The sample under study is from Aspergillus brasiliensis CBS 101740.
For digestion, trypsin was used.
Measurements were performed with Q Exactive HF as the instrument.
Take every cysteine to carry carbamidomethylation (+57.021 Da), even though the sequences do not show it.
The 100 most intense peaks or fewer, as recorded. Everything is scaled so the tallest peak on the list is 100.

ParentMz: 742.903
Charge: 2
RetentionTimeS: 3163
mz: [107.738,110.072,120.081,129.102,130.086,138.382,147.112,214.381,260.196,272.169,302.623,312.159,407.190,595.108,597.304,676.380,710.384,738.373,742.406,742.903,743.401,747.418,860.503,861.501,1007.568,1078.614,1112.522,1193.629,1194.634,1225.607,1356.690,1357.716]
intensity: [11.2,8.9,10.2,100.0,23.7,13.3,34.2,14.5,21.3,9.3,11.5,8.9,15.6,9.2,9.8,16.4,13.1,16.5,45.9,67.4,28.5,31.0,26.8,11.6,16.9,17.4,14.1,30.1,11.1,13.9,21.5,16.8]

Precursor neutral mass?
The m/z less the proton mass (1.00728), all multiplied by 2, is 1483.791 Da.

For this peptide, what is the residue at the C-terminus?
Lysine (K)

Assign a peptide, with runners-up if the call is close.
KYDAFLASDTLIK
Reliability: secure, 99%

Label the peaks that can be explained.
imm(F) = 120.081, y1-18 = 129.102, y1-17 = 130.086, y1 = 147.112, y2 = 260.196, b3 = 407.190, y6 = 676.380, a6 = 710.384, b6 = 738.373, precursor(2+) = 742.903, precursor(2+)+i = 743.401, y7 = 747.418, y8 = 860.503, y8+i = 861.501, y9 = 1007.568, y10 = 1078.614, b10 = 1112.522, y11 = 1193.629, y11+i = 1194.634, b11 = 1225.607, y12 = 1356.690

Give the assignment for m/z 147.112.
m/z 147.112 is y1: the last residue (K), charge 1+.

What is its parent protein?
FAD/NAD(P)-binding domain-containing protein (ASPBRDRAFT_122481, A0A1L9UQ54), residues 743 to 755.